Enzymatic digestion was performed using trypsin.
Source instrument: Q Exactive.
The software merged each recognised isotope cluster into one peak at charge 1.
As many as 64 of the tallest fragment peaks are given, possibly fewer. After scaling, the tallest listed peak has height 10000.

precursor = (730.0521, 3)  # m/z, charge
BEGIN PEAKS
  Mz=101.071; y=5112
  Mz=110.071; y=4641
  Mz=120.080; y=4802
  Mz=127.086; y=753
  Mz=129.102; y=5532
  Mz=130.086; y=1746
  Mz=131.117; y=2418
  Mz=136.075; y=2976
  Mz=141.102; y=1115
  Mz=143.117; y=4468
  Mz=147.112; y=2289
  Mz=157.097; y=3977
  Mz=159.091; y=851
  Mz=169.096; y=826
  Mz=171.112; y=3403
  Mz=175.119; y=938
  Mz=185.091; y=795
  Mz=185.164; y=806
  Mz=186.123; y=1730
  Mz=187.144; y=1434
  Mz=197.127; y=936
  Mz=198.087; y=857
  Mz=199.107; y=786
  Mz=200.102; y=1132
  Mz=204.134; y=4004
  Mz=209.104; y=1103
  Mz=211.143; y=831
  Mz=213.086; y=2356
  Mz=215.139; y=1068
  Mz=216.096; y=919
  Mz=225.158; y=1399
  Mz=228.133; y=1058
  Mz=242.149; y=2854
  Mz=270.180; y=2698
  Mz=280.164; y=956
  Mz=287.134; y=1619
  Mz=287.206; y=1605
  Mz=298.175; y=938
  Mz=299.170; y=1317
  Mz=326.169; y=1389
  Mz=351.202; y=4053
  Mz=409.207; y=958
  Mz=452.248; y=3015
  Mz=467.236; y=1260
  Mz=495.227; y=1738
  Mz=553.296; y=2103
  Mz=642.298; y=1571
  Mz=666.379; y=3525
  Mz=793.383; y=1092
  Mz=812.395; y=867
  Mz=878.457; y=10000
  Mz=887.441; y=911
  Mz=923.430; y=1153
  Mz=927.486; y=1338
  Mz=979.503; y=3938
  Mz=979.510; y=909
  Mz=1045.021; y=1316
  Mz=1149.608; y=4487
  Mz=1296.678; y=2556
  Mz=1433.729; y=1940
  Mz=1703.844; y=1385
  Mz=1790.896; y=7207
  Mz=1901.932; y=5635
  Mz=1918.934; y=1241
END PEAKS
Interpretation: VGLQSAQAHFGITPDLTTFGK
Posterior probability: 99%
PTMs: none
Chemical formula: C99H154N26O30
Theoretical neutral mass: 2187.1324 Da
Intensity explained: 76%
Cleavages seen: 14 of 20
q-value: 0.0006
Annotated peaks: 147.112 is y1, 204.134 is y2, 351.202 is y3, 452.248 is y4, 553.296 is y5, 666.379 is y6, 878.457 is y8, 979.510 is y9, 1149.608 is y11, 1296.678 is y12, 1433.729 is y13, 1790.896 is y17, 157.097 is b2, 270.180 is b3, 130.086 is y1-NH3, 186.123 is y2-H2O, 887.441 is y17-NH3++, 1901.932 is y18-NH3, 129.102 is a2, 143.117 is int GL-CO, 171.112 is int GL, 185.091 is int PD-CO, 187.144 is int IT-CO, 197.127 is int IT-H2O, 198.087 is int QS-H2O, 199.107 is int TP, 200.102 is int AQ, 209.104 is int AH, 213.086 is int PD, 215.139 is int IT, 216.096 is int QS, 242.149 is int LQ, 287.134 is int QSA, 299.170 is int GLQ, 326.169 is int PDL, 101.071 is Q immonium, 110.071 is H immonium, 120.080 is F immonium